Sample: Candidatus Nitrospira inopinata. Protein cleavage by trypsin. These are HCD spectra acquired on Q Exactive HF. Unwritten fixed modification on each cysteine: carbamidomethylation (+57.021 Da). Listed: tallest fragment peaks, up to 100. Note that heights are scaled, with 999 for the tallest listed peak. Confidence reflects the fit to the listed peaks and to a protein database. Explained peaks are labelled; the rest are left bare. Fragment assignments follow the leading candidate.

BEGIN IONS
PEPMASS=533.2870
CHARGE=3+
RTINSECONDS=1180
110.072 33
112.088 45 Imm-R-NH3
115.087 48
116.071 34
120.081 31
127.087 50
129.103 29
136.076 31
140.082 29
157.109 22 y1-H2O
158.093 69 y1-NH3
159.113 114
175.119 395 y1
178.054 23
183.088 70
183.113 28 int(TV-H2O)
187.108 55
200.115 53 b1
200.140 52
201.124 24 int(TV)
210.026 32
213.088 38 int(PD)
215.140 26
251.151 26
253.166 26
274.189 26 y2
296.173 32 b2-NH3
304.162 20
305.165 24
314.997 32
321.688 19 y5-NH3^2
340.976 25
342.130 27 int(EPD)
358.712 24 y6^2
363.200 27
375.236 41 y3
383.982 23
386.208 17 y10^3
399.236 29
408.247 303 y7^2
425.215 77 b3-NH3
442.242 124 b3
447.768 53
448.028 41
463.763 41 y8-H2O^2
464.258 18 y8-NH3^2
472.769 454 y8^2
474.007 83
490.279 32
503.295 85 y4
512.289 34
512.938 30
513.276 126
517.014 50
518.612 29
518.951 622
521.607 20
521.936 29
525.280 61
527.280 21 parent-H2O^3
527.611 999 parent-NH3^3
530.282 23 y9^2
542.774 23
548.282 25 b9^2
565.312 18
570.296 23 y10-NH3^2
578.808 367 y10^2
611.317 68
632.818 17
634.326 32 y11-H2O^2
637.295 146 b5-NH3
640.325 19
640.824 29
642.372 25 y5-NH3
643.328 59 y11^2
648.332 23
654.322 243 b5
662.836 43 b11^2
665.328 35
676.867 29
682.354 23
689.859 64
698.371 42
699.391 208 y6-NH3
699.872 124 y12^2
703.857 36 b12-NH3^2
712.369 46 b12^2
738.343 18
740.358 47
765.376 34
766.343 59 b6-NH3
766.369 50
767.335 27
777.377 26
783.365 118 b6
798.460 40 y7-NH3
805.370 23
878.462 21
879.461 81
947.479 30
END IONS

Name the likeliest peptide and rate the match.
1. (carb)-RLEPDEVGRQTVR: 85%